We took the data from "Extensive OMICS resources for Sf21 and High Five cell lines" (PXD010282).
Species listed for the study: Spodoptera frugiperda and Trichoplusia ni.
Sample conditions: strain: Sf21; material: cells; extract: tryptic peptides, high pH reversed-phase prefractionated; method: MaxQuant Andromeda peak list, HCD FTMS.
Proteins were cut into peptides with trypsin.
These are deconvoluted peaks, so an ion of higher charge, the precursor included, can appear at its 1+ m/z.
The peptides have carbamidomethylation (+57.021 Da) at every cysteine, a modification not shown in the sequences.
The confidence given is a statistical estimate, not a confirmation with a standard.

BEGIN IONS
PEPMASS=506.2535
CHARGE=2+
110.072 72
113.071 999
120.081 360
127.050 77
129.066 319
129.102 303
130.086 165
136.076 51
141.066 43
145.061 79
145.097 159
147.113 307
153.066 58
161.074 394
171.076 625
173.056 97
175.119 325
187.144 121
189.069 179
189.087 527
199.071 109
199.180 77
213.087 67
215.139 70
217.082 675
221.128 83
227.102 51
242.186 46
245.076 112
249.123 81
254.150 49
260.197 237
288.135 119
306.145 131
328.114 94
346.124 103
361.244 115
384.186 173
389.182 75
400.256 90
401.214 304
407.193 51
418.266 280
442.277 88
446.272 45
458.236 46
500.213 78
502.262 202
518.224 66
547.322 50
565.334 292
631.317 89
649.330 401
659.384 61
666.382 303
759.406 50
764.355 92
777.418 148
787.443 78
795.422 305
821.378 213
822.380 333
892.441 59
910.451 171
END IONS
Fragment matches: 147.113 = y1 +K, 260.197 = y2 +L, 361.244 = y3 +T, 418.266 = y4 +G, 565.334 = y5 +F, 666.382 = y6 +T, 795.422 = y7 +E, 910.451 = y8 +D, 217.082 = b2 +TD, 346.124 = b3 +E, 129.102 = y1-H2O, 130.086 = y1-NH3, 242.186 = y2-H2O, 400.256 = y4-H2O, 547.322 = y5-H2O, 777.418 = y7-H2O, 892.441 = y8-H2O, 199.071 = b2-H2O, 328.114 = b3-H2O, 189.087 = a2, 288.135 = int(TFG-H2O), 306.145 = int(TFG), 407.193 = int(TFGT), 120.081 = immonium F
Possible identities:
* TDETFGTLK | 0.99
PTMs: none | Molecular formula: C44H70N10O17 | Precursor mass error: +0.4 ppm | Matched intensity: 43% | From protein: ADP-dependent glucokinase (LOC118267510, A0A2H1VZG5) | Neutral mass: 1010.492 Da | Stretches of unproven order: none